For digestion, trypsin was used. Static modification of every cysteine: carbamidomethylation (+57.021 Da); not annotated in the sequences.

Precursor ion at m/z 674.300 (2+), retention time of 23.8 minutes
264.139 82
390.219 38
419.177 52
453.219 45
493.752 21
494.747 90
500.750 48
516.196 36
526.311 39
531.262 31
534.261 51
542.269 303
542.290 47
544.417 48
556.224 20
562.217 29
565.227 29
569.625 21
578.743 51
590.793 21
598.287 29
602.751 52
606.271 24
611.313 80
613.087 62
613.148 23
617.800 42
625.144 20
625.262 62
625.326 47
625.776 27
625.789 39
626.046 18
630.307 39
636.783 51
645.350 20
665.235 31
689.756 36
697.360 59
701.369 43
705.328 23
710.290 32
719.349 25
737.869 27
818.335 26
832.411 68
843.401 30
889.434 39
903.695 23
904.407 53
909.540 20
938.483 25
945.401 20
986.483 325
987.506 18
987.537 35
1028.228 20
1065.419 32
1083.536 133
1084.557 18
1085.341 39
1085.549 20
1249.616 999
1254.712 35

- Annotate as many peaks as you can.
  y4 = 531.26 | y6 +GL = 701.37 | y7 +M = 832.41 | y8 +G = 889.43 | y9 +P = 986.48 | y9++ = 493.75 | y10 +P = 1083.54 | y10++ = 542.27 | y11++ +P = 590.79 | b3-H3PO4 = 264.14 | b7-H3PO4 = 606.27 | b8-H3PO4 = 719.35

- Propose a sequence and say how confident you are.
  S(ph)PPPGMGLNQNR
Estimated probability: 99%

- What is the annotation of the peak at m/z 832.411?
  m/z 832.411 is labelled y7, which refers to the last 7 residues (MGLNQNR), charge 1+.

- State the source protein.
  Splicing factor, proline- and glutamine-rich (SFPQ, P23246), residues 33 to 44.